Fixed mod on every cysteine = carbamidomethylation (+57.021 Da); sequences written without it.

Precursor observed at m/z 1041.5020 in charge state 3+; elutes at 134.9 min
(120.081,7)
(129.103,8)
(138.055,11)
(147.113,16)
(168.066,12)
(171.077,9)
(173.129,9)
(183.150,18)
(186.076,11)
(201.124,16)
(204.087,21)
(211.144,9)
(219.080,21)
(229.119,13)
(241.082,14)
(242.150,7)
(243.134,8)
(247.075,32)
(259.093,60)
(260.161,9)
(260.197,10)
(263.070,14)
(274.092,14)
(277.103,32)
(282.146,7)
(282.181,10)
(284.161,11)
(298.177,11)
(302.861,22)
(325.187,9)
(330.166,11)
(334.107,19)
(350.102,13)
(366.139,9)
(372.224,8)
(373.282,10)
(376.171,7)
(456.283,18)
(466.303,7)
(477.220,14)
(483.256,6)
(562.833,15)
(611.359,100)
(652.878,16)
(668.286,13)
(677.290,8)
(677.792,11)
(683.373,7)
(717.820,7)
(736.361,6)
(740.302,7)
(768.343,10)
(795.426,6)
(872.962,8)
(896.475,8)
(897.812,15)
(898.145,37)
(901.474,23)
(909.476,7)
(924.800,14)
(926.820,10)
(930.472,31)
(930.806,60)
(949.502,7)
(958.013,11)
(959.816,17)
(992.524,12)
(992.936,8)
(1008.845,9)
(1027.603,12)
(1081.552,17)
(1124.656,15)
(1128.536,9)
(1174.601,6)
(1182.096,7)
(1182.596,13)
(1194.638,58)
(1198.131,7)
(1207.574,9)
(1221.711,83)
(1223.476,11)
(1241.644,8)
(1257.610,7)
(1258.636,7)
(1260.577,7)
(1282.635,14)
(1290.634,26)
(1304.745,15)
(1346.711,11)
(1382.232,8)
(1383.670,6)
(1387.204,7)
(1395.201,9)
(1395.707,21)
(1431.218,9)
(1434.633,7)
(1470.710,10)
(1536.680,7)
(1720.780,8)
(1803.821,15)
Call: DMSPLSETEM(ox)ALGKDVT(ph)PPPETEVVLIK, favoured / DM(ox)SPLSETEMALGKDVT(ph)PPPETEVVLIK, outside chance
Too few site-determining ions to place the modification firmly.
Protein: Microtubule-associated protein 4 (MAP4, P27816); Position in protein: 505-532; Observed mass: 3121.484 Da
Fragment assignments under the best match: y(1) +K 147.113, y(2) +I 260.197, y(3) +L 373.282, y(9) 1027.603, y(10) +P 1124.656, y(10)++ 562.833, y(11) +P 1221.711, y(11)++ 611.359, y(15)++ 872.962, y(16)++ +G 901.474, y(17)++ +L 958.013, y(21)++ 1182.096, y(25)++ 1395.201, y(25)+++ 930.472, b(2) +DM 247.075, b(3) +S 334.107, b(16) 1720.780, y(1)-H2O 129.103, y(12)-H3PO4 1304.745, y(12)-H3PO4++ 652.878, y(17)-NH3++ 949.502, b(17)-H3PO4 1803.821, a(2) 219.080, precursor-H3PO4+++ 1008.845, int(ALG) 242.150, int(SPL) 298.177, int(LSE) 330.166, y(25)+++ isotope 930.806, y(21)++ isotope 1182.596, y(25)++ isotope 1395.707

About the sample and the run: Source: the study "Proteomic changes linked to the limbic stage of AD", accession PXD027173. The sample under study is from Homo sapiens. The digest was prepared with trypsin. Tandem mass spectra were obtained on Q Exactive HF by means of HCD fragmentation.